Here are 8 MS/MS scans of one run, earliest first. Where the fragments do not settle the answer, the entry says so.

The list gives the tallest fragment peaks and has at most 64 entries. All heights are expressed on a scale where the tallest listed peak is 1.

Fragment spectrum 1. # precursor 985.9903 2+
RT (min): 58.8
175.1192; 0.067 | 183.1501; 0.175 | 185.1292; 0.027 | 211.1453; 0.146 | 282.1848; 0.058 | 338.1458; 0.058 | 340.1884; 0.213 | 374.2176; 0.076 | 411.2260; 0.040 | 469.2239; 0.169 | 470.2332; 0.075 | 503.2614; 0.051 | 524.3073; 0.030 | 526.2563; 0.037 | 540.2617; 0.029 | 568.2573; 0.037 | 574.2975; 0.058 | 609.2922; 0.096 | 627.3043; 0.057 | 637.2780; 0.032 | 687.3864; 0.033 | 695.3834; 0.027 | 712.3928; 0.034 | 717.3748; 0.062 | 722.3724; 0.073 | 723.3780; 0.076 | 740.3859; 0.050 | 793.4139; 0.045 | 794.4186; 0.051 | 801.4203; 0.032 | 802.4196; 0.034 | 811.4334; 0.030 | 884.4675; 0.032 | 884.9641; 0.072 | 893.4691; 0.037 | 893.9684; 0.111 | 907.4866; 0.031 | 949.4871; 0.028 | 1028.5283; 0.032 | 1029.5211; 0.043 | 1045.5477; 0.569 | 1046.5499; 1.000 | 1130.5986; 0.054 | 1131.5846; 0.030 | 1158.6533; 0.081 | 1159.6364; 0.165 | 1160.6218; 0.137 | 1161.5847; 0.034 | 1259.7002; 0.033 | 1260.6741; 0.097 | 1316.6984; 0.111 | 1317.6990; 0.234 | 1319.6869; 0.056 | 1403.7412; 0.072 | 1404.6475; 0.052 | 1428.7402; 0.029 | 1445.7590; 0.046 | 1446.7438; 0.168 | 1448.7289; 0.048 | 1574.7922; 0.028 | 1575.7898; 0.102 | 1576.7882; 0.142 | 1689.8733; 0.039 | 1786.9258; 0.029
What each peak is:
y1: 175.1192
b3: 338.1458
a5: 540.2617
b5: 568.2573
b6-H2O: 637.2780
y6: 717.3748
y11: 1130.5986
y12: 1316.6984
ID: [+27.9949]-HTAMVSWGGVSIPNSPFR
Estimated probability: 35%
Runners-up: none in contention

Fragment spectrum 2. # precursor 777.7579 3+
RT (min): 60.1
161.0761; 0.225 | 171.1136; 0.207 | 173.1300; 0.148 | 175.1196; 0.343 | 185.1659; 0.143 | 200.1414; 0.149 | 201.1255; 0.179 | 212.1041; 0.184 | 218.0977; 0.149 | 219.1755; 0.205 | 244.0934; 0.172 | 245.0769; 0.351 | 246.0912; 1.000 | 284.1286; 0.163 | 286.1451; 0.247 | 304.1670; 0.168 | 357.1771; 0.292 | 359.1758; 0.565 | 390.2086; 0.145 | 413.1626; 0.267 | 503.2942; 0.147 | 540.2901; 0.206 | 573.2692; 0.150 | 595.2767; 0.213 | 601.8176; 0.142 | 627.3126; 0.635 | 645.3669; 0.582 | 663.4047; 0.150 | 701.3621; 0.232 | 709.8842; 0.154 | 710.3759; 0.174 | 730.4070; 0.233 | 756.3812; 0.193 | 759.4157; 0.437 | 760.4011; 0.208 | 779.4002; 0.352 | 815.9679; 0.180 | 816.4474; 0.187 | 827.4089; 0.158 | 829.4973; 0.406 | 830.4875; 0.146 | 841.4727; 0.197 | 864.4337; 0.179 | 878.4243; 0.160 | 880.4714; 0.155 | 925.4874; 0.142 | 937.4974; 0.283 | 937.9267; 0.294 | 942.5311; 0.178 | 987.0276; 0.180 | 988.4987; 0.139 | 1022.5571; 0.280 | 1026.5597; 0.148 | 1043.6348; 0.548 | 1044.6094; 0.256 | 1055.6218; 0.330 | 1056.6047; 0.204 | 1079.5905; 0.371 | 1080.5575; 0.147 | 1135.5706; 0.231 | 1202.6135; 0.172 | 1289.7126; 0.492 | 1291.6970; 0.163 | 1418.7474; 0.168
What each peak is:
a1: 161.0761
int GL: 171.1136
y1: 175.1196
int GPG: 212.1041
a2: 218.0977
int DQ: 244.0934
b2: 246.0912
y2: 304.1670
int DQL: 357.1771
b3: 359.1758
y10++: 540.2901
b5: 573.2692
y5: 627.3126
y12++: 645.3669
y13-NH3++: 701.3621
y13++: 709.8842
y14++: 759.4157
y15++: 815.9679
y17++: 937.4974
y18++: 987.0276
y9: 1022.5571
y10: 1079.5905
y12: 1289.7126
b12-H2O: 1291.6970
y13: 1418.7474
ID: [+57.0215]-MGLVDQLVEPLGPGLKPPEER
Estimated probability: 65%
Runners-up: M[+57.0215]GLVDQLVEPLGPGLKPPEER, 5%
These differ only in where the modification sits.

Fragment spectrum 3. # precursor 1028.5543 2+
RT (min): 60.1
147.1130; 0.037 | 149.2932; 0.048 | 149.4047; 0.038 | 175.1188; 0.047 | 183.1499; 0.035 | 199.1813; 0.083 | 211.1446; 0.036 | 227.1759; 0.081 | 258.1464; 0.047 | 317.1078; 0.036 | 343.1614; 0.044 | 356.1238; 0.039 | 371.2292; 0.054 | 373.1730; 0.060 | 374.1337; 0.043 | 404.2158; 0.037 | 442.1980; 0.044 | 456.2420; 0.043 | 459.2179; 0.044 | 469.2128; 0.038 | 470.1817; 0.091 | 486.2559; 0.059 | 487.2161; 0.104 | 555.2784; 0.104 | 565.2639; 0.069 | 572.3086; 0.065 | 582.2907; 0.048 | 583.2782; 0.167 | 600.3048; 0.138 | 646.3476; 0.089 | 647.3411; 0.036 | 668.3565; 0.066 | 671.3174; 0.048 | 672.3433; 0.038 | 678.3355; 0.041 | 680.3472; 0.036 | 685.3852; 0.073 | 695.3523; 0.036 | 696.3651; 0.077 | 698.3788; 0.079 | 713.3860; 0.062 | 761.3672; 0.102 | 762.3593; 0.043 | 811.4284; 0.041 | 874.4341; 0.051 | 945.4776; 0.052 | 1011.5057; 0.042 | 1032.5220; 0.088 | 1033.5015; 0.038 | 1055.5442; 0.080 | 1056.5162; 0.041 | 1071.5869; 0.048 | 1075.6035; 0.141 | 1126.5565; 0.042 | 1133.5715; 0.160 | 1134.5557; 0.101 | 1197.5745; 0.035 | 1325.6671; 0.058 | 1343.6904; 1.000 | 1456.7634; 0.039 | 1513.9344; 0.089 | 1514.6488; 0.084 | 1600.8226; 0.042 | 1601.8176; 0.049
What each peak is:
y1: 147.1130
int LP-CO: 183.1499
a2: 199.1813
int LP: 211.1446
b2: 227.1759
int SGL: 258.1464
int NN[+0.9840]S: 317.1078
int LNN[+0.9840]: 343.1614
int N[+0.9840]SGL: 373.1730
int NN[+0.9840]SG: 374.1337
y4: 404.2158
b4: 456.2420
a6: 572.3086
b6-H2O: 582.2907
b6-NH3: 583.2782
b6: 600.3048
y6: 646.3476
y13++: 672.3433
a7: 685.3852
b7-NH3: 696.3651
b7: 713.3860
y7: 761.3672
y9: 945.4776
y10: 1032.5220
y11: 1133.5715
y13: 1343.6904
y14: 1456.7634
y16: 1600.8226
y16 13C: 1601.8176
ID: ILNN[+0.9840]SGLPITSAIDLEDAAK
Estimated probability: 65%
Runners-up: ILN[+0.9840]NSGLPITSAIDLEDAAK, 30%
These differ only in where the modification sits.

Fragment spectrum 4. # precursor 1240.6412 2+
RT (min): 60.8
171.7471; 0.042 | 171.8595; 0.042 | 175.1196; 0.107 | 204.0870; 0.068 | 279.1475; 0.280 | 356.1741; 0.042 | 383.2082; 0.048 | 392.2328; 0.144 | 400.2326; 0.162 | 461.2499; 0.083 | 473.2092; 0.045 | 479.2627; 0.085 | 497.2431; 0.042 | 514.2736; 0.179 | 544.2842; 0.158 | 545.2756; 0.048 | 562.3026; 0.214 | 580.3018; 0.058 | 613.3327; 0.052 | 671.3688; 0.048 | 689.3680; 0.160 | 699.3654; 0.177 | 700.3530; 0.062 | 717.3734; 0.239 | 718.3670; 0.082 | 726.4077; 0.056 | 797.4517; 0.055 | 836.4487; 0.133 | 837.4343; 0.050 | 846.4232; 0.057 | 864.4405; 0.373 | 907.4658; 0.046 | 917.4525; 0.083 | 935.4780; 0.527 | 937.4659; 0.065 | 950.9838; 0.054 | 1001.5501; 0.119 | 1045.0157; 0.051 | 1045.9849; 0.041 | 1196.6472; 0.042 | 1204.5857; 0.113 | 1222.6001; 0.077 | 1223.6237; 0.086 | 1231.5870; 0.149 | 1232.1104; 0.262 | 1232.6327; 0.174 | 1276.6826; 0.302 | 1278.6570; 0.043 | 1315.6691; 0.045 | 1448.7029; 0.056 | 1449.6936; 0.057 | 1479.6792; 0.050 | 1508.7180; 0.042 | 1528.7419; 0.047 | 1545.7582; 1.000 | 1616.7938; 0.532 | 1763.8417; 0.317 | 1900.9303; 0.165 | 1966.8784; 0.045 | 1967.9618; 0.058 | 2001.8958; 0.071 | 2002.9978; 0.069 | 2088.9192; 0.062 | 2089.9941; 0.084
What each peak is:
y1: 175.1196
b2: 279.1475
int HFA: 356.1741
y3-NH3: 383.2082
b3: 392.2328
y3: 400.2326
b4-H2O: 461.2499
b4: 479.2627
y4-NH3: 497.2431
y4: 514.2736
b5-H2O: 562.3026
b5: 580.3018
y5: 613.3327
b6-H2O: 699.3654
b6: 717.3734
y7: 797.4517
b7-H2O: 846.4232
b7: 864.4405
b8-H2O: 917.4525
b8: 935.4780
y17++: 950.9838
y9: 1001.5501
y19++: 1045.0157
b11: 1204.5857
prec-NH3++: 1232.1104
y11: 1276.6826
y13: 1448.7029
b13: 1479.6792
y14-NH3: 1528.7419
y14: 1545.7582
y15: 1616.7938
y17: 1900.9303
ID: [+27.9949]-HLISTHFAPGDFQGFALVNPQR
Estimated probability: 90%
Runners-up: none in contention

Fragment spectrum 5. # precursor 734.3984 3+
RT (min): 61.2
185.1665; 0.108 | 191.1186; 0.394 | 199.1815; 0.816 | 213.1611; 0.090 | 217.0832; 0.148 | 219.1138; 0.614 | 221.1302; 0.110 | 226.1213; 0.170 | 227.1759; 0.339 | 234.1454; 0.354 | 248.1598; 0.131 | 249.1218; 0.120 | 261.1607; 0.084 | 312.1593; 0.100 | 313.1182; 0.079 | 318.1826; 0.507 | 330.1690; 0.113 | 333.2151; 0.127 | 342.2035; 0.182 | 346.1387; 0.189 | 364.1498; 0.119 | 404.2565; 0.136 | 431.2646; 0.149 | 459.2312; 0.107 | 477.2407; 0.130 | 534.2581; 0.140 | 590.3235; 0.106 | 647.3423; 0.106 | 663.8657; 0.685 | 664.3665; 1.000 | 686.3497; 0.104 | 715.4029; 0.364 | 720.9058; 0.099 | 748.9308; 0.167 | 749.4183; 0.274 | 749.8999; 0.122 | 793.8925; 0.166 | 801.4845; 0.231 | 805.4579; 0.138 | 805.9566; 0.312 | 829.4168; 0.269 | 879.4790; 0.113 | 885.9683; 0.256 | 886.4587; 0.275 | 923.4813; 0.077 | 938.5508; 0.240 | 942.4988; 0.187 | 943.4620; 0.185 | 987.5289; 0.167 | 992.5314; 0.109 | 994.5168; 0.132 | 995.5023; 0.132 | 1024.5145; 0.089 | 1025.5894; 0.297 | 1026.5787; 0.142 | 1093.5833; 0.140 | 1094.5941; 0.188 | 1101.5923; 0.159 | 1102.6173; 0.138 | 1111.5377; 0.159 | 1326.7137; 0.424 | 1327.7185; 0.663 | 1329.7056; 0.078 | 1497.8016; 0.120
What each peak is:
a2: 191.1186
b2: 219.1138
y2: 248.1598
b3: 318.1826
b4: 431.2646
y11++: 686.3497
y6: 715.4029
y13++: 793.8925
y14++: 829.4168
y15++: 885.9683
y16++: 942.4988
y8: 1024.5145
y9: 1111.5377
ID: AFVILASQFLSH[+57.0215]DPEQLTK
Estimated probability: 65%
Runners-up: AFVILASQFLSHD[+57.0215]PEQLTK, 5%
These differ only in where the modification sits.

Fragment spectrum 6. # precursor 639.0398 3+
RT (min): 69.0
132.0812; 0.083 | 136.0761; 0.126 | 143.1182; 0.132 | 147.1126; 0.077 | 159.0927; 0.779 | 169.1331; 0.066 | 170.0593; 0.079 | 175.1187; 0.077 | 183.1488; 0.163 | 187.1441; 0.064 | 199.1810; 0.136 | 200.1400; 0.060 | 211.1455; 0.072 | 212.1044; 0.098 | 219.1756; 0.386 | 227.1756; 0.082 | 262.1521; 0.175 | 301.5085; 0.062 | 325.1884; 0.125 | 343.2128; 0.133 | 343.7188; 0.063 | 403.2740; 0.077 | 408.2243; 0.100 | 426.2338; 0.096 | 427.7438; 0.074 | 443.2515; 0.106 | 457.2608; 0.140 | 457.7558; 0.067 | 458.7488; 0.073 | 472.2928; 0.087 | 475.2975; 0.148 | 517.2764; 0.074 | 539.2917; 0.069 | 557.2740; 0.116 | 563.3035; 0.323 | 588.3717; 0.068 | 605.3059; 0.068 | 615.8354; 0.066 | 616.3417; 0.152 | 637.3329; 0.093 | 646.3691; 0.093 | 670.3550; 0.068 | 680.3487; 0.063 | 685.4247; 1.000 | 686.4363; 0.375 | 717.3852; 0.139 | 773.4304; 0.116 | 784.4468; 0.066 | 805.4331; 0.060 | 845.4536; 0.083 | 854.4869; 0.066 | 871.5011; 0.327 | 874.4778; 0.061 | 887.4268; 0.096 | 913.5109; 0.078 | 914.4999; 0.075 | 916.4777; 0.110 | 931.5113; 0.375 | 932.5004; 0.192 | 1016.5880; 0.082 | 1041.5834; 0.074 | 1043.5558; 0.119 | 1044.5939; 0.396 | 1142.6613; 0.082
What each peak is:
y1: 147.1126
imm. W: 159.0927
int PL-CO: 183.1488
int PL: 211.1455
int PIN: 325.1884
y6++: 343.2128
b3: 403.2740
int PINT: 426.2338
y7-NH3++: 427.7438
b8-H2O++: 457.2608
b4: 563.3035
y5: 588.3717
b10++: 615.8354
y6: 685.4247
b6: 773.4304
y7-NH3: 854.4869
y7: 871.5011
b7: 874.4778
b8-H2O: 913.5109
b8: 931.5113
b9: 1044.5939
y10: 1142.6613
ID: K[+14.0157]FIC[+57.0215]PLTGLWPINTLK
Estimated probability: 90%
Runners-up: none in contention

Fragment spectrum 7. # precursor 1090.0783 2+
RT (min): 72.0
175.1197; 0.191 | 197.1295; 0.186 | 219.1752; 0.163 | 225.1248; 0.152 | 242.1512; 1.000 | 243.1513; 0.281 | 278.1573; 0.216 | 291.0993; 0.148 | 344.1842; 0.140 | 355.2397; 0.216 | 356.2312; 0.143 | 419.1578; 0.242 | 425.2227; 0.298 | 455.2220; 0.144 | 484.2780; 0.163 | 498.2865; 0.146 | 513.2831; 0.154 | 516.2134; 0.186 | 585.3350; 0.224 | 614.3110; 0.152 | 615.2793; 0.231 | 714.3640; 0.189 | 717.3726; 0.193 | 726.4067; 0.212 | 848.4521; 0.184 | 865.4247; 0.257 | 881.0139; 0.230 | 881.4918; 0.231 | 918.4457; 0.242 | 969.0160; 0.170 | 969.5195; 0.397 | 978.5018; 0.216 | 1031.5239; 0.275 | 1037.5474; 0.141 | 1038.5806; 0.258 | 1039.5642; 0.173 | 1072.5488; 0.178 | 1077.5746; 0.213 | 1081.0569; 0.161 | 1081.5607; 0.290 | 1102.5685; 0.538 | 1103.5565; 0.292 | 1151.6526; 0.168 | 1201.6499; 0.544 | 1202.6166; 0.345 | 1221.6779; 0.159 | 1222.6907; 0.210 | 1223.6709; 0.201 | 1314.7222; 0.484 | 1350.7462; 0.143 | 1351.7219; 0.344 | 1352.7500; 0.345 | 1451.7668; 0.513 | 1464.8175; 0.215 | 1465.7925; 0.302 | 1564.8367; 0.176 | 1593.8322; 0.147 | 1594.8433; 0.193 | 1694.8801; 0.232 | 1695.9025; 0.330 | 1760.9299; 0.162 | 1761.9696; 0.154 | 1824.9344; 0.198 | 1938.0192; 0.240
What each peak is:
y1: 175.1197
b2: 291.0993
b3: 419.1578
b4: 516.2134
b5: 615.2793
y7: 717.3726
y14++: 726.4067
b7: 865.4247
y9: 918.4457
b8: 978.5018
y10: 1031.5239
b9: 1077.5746
prec-H2O++: 1081.0569
prec-NH3++: 1081.5607
y11: 1102.5685
y12: 1201.6499
y13: 1314.7222
y14: 1451.7668
y15: 1564.8367
ID: [+27.9949]-DFQPVLHLVALNSPLSGGMR
Estimated probability: 75%
Runners-up: none in contention

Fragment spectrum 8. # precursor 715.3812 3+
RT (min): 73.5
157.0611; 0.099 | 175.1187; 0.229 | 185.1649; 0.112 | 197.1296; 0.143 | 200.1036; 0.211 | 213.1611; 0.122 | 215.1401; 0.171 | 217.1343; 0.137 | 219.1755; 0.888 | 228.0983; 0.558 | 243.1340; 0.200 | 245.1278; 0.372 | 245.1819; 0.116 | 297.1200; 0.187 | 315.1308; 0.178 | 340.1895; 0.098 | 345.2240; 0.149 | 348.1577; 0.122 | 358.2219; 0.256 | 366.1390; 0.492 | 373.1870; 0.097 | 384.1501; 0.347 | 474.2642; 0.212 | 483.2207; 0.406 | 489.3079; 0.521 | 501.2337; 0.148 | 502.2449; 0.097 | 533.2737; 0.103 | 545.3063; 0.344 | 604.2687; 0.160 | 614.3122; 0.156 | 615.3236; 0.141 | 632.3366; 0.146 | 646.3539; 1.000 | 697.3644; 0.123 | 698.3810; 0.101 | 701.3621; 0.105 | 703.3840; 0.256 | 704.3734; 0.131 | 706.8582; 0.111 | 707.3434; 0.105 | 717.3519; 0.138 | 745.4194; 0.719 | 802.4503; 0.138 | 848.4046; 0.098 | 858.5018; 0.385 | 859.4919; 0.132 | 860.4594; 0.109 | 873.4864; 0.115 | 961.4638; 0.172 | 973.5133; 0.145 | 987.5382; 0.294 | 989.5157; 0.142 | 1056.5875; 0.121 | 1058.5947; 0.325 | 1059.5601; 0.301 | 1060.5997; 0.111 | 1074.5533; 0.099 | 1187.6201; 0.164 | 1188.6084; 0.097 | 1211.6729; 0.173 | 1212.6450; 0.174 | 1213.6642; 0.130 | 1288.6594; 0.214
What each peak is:
b2: 157.0611
y1: 175.1187
int VL-CO: 185.1649
int LT-H2O: 197.1296
a3: 200.1036
int VL: 213.1611
int LT: 215.1401
b3: 228.0983
int LE: 243.1340
b4-H2O: 297.1200
b4: 315.1308
y3: 345.2240
b5-H2O: 384.1501
y4: 474.2642
b6-H2O: 483.2207
b6: 501.2337
y5: 545.3063
b7: 614.3122
y6: 646.3539
y7: 745.4194
y8: 858.5018
y9: 987.5382
y10: 1058.5947
y11: 1187.6201
y12: 1288.6594
ID: [+27.9949]-GAASSVLELTEAELVTAEAVR
Estimated probability: 90%
Runners-up: none in contention

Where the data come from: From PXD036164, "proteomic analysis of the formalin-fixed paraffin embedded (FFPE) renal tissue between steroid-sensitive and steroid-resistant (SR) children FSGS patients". Sample from Homo sapiens. FFPE sections deparaffinized (xylene, ethanol series), lysed/reduced/alkylated at 99°C, trypsin digested, C18 desalted; EASY-nLC 1200 C18 75 min gradient on Q Exactive HF-X, DDA, HCD. Recorded for this sample: material: kidney biopsy, formalin-fixed paraffin-embedded; clinical group: focal segmental glomerulosclerosis (children). The digestion used trypsin. MS/MS fragmentation: HCD.